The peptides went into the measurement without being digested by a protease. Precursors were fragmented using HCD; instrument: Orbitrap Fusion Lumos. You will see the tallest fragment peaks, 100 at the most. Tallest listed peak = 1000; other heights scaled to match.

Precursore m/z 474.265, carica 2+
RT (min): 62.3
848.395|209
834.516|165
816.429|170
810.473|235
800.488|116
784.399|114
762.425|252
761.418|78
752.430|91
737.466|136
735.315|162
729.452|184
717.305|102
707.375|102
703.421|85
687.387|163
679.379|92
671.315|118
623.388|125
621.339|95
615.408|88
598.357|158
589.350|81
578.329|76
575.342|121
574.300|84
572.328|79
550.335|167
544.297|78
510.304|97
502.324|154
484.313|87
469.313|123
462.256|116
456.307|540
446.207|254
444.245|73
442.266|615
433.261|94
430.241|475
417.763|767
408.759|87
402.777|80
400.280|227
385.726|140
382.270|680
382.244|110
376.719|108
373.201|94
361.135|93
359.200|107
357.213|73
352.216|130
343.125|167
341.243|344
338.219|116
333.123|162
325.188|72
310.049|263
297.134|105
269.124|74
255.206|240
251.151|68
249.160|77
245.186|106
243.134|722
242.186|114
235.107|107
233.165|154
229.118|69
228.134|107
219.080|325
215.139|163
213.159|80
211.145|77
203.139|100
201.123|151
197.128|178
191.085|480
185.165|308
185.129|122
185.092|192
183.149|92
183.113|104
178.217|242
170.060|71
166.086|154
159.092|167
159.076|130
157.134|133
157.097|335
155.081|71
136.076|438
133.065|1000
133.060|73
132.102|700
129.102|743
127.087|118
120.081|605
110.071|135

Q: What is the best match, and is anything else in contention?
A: M(+15.99)ANLKIEL (99%)

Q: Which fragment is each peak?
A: 132.10: y1 | 155.08: b2-CH4SO | 191.09: a2 | 219.08: b2 | 243.13: y2-H2O | 269.12: b3-CH4SO | 333.12: b3 | 442.27: parent-CH4SO^2 | 446.21: b4 | 484.31: y4-H2O | 502.32: y4 | 510.30: b5-CH4SO | 574.30: b5 | 615.41: y5 | 623.39: b6-CH4SO | 687.39: b6 | 729.45: y6 | 752.43: b7-CH4SO | 800.49: y7 | 816.43: b7